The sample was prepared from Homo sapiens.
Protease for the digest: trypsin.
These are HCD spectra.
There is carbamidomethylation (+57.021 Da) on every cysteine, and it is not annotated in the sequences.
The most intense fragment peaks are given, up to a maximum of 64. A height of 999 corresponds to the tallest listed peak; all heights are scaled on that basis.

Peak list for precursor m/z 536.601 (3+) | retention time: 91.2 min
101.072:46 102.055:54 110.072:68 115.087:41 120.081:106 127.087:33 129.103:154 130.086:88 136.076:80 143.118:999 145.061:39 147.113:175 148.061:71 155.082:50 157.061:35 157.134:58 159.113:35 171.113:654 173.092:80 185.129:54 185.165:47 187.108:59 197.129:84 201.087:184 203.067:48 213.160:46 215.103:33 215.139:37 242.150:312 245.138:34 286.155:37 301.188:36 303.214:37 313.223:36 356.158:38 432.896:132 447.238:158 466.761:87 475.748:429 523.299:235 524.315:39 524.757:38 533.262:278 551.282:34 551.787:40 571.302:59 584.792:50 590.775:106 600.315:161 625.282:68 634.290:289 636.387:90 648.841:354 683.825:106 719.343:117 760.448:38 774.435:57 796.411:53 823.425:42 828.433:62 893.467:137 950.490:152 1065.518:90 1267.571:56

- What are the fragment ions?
  y1+ = 147.113 | y2+ = 303.214 | y4+ = 523.299 | y5+ = 636.387 | y6+ = 796.411 | y7+ = 893.467 | y7++ = 447.238 | y8+ = 950.490 | y8++ = 475.748 | y9+ = 1065.518 | y9++ = 533.262 | y10++ = 590.775 | y11+ = 1267.571 | y11++ = 634.290 | y12++ = 683.825 | y13++ = 719.343 | b2+ = 171.113 | b3+ = 242.150 | y1-H2O+ = 129.103 | y1-NH3+ = 130.086 | y11-H2O++ = 625.282 | a2+ = 143.118 | GP-CO internal = 127.087 | GP internal = 155.082 | LA-CO internal = 157.134 | VS-CO internal = 159.113 | LA internal = 185.129 | VS internal = 187.108 | SD internal = 203.067 | Y immonium = 136.076

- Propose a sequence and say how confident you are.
  GLAVSDN(+0.98)GPCLGYRK
Confidence: secure, 99%
Also possible: none in contention